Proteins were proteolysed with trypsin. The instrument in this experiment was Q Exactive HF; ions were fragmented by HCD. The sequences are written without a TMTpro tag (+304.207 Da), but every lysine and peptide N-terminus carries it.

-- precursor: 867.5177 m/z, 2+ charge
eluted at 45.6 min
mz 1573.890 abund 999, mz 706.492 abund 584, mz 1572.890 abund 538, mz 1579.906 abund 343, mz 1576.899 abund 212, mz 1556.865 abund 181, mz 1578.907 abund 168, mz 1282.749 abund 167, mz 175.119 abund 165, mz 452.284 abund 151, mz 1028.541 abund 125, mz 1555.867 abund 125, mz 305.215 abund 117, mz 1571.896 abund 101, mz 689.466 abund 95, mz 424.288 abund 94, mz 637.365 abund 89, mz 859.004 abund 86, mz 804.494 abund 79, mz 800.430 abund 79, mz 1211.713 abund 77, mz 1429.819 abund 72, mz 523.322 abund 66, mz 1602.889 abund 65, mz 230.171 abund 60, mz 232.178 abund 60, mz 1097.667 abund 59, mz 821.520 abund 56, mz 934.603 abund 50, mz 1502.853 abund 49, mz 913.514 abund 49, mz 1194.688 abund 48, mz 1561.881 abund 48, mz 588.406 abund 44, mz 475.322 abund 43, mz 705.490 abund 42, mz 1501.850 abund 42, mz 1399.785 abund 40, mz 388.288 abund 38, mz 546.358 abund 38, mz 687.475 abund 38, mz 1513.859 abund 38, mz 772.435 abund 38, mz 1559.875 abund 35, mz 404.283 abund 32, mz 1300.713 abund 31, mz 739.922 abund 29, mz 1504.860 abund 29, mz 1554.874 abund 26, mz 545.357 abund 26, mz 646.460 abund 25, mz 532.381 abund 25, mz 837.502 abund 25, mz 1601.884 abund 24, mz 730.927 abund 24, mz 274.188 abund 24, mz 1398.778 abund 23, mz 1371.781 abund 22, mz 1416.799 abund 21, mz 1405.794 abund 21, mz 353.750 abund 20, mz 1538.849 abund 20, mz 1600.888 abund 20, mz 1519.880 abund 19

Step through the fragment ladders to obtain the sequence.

Precursor: m/z 867.5177; charge: 2+; neutral mass: 1733.021 Da.

y series, read from the C-terminus, beginning at water plus a proton (19.018):
y1 175.119: +156.101 = R
y2 274.188: +99.069 = V
y3 706.492: +432.304 = K(+304.21)
y4 821.520: +115.028 = D
y5 934.603: +113.083 = L/I
y6 1097.667: +163.064 = Y
y7 1211.713: +114.046 = N
y8 1282.749: +71.036 = A
From the final y ion to the full peptide (MH+): 451.28 = F with the terminal +304.21

b series | from N-terminus | start H+ (1.007):
b1 452.284: +451.277 = F with the terminal +304.21
b2 523.322: +71.038 = A
b3 637.365: +114.043 = N
b4 800.430: +163.065 = Y
b5 913.514: +113.084 = L/I
b6 1028.541: +115.027 = D
Subtracting water and the last b ion from MH+: 687.48 = unidentified residues

Matched peptide: FANYIDKVR. Calculated mass: 1733.012 Da. Caveat: nothing in these steps tells L from I.

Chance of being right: 99%
Identified fragments: y1 (175.119); y2 (274.188); intact tag (305.215); a1 (424.288); b1 (452.284); b2 (523.322); b3 (637.365); y3-NH3 (689.466); y3 (706.492); b7²⁺ (730.927); a4 (772.435); b4 (800.430); y4-NH3 (804.494); y4 (821.520); parent-NH3²⁺ (859.004); b5 (913.514); y5 (934.603); b6 (1028.541); y6 (1097.667); y7-NH3 (1194.688); y7 (1211.713); y8 (1282.749)